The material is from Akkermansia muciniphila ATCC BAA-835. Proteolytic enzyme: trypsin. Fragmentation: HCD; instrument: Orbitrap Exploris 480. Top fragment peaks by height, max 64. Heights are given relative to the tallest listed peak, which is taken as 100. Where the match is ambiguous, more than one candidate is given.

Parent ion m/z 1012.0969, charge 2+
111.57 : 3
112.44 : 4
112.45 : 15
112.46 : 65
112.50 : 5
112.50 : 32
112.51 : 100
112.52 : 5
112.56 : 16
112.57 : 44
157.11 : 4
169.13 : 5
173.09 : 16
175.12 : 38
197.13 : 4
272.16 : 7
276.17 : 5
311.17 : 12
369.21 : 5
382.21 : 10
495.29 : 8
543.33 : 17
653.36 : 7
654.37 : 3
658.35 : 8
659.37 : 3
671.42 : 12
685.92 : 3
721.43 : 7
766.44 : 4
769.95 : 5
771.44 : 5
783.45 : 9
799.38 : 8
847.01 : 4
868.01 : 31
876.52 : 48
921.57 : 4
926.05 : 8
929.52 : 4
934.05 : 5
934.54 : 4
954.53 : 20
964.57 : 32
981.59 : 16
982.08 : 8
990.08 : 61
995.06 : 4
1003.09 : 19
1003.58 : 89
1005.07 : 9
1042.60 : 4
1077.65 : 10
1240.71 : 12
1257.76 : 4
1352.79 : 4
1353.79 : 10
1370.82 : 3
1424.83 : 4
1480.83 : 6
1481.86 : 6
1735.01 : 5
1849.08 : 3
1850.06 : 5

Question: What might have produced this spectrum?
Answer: TAVPVNALYLPGRKPAVTR (prob. 99%)

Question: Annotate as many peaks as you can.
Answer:
175.12  y1
276.17  y2
543.33  y5
671.42  y6
981.59  y9
1257.76  y11
1370.82  y12
685.92  y12++
721.43  y13++
876.52  y16++
926.05  y17++
173.09  b2
272.16  b3
369.21  b4
653.36  b7
766.44  b8
929.52  b9
1042.60  b10
1352.79  b13
1480.83  b14
1849.08  b18
157.11  y1-H2O
964.57  y9-NH3
1077.65  y10-NH3
1240.71  y11-NH3
1353.79  y12-NH3
1424.83  y13-NH3
769.95  y14-NH3++
1735.01  y16-NH3
868.01  y16-NH3++
1003.09  precursor-H2O++
1003.58  precursor-NH3++
169.13  internal-VP-CO
197.13  internal-VP
311.17  internal-PVN
382.21  internal-PVNA
495.29  internal-PVNAL

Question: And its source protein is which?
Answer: Thiol:disulfide interchange protein-like protein (Amuc_0343, B2UMX6), residues 740 to 758.

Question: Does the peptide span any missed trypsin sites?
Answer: Count: 1. Location: after R13.

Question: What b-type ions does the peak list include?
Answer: b2, b3, b4, b7, b8, b9, b10, b13, b14 and b18.